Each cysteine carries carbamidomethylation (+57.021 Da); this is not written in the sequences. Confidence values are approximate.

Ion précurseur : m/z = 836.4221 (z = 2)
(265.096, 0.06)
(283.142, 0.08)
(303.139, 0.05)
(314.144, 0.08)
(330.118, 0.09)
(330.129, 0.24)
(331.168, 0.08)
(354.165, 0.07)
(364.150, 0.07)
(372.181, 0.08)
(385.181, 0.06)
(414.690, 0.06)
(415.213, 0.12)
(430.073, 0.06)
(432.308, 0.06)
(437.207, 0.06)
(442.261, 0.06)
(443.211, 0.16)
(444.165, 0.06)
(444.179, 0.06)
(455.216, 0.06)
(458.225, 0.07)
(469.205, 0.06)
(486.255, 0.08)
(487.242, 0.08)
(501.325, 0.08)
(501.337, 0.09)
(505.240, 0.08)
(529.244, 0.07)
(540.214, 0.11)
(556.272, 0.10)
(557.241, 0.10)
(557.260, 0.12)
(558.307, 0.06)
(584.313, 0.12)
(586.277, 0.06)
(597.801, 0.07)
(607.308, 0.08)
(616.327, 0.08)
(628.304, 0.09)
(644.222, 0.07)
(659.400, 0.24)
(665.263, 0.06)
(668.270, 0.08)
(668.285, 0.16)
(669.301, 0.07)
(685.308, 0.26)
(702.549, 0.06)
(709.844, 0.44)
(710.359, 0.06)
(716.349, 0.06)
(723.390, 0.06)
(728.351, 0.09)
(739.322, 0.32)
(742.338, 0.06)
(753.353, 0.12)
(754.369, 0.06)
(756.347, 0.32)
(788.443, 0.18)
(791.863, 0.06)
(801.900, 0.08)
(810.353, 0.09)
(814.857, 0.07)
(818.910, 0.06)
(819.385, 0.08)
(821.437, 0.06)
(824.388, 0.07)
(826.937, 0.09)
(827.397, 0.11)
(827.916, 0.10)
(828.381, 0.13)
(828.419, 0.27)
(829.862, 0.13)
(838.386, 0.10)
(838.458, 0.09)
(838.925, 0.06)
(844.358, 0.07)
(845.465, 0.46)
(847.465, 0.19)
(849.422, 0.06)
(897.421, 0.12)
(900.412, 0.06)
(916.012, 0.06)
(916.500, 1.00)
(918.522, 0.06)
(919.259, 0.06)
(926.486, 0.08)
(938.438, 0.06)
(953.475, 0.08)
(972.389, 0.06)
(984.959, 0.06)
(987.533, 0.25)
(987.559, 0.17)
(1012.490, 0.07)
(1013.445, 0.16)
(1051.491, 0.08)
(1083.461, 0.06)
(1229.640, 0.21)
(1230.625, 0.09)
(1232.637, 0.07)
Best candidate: AEQ(deam)INQAAGEASAVLAK
Posterior probability: 95%
Matched intensity: 42%; Backbone bonds with an ion: 9 of 16; Precursor neutral mass: 1670.830 Da; Order not shown by the fragments: A1-Q3, A11-S12, A13-K17
Annotation:
314.144  NQA internal
330.129  b_3
385.181  NQAA internal
415.213  a_4
443.211  b_4
501.337  y_5
557.260  b_5
558.307  y_12^2
659.400  y_7
668.285  b_6-NH3
685.308  b_6
728.351  a_7
739.322  b_7-NH3
756.347  b_7
788.443  y_8
810.353  b_8-NH3
827.397  b_8
827.916  p-NH3^2
845.465  y_9
916.500  y_10
987.559  y_11
1013.445  b_10
1229.640  y_13

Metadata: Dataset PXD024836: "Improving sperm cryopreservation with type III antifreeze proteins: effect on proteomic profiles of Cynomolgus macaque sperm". The study asks how antifreeze protein III (AFP III) protects cynomolgus macaque sperm during cryopreservation. Sperm proteomes of three groups were compared: fresh sperm, sperm frozen-thawed without AFP III, and sperm frozen-thawed with 0.1 µg/ml AFP III. Washed sperm were sonicated in lysis buffer, and protein was quantified by BCA and digested with trypsin. Peptides were separated on a 25 cm C18 column with a nanoElute UHPLC and analysed label-free on a timsTOF Pro in PASEF mode. Recorded for this sample: organism: Macaca fascicularis; material: sperm. The protein sample was treated with trypsin for digestion. Data were collected on timsTOF Pro.